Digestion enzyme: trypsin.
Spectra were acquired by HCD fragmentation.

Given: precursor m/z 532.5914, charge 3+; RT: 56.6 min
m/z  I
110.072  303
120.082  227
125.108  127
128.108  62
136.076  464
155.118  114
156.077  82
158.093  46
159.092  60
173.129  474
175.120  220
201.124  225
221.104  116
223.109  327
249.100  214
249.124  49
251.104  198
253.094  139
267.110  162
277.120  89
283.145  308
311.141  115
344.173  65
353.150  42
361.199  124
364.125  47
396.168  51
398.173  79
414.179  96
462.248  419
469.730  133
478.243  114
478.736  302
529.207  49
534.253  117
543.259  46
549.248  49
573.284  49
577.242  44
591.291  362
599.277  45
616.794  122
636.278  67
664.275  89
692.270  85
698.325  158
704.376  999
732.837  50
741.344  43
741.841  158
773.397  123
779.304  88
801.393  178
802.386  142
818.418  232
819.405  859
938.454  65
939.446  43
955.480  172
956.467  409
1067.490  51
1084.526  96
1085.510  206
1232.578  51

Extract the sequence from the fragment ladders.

The precursor, m/z 532.5914 with charge state 3+, has neutral mass 1594.752 Da.

Starting from water plus a proton (19.018), the y series reads from the C-terminus:
y1 175.120: +156.102 = R
y2 361.199: +186.079 = W
y3 462.248: +101.049 = T
y4 591.291: +129.043 = E
y5 704.376: +113.085 = L/I
y6 819.405: +115.029 = possibly D
y7 956.467: +137.062 = H
y8 1085.510: +129.043 = E
y9 1232.578: +147.068 = F
What remains between the final y ion and the whole peptide (MH+)? 363.18 = an open gap

From these steps alone: [363.18 Da]FEH[115.029 Da]LETWR. L is written for L/I.

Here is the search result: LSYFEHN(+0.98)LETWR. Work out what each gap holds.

Gap 363.18 -> LSY (363.179)
Gap 115.029 -> N(+0.98) (115.027)
Its calculated mass is 1594.742 Da, and the precursor gives 1594.752.

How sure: high
Assigned peaks:
m/z 110.072: H immonium
m/z 120.082: F immonium
m/z 136.076: Y immonium
m/z 158.093: y1-NH3
m/z 159.092: W immonium
m/z 173.129: a2
m/z 175.120: y1
m/z 201.124: b2
m/z 223.109: int. SY-CO
m/z 249.100: int. EH-H2O
m/z 249.124: int. FE-CO
m/z 251.104: int. SY
m/z 253.094: int. HN(+0.98)
m/z 267.110: int. EH
m/z 277.120: int. FE
m/z 283.145: int. YF-CO
m/z 311.141: int. YF
m/z 344.173: y2-NH3
m/z 361.199: y2
m/z 396.168: int. FEH-H2O
m/z 398.173: int. SYF
m/z 414.179: int. FEH
m/z 462.248: y3
m/z 469.730: y7-H2O++
m/z 478.736: y7++
m/z 529.207: int. FEHN(+0.98)
m/z 534.253: y8-H2O++
m/z 543.259: y8++
m/z 573.284: y4-H2O
m/z 577.242: int. YFEH
m/z 591.291: y4
m/z 616.794: y9++
m/z 698.325: y10++
m/z 704.376: y5
m/z 732.837: y11-H2O++
m/z 741.841: y11++
m/z 801.393: y6-H2O
m/z 802.386: y6-NH3
m/z 819.405: y6
m/z 938.454: y7-H2O
m/z 939.446: y7-NH3
m/z 956.467: y7
m/z 1067.490: y8-H2O
m/z 1085.510: y8
m/z 1232.578: y9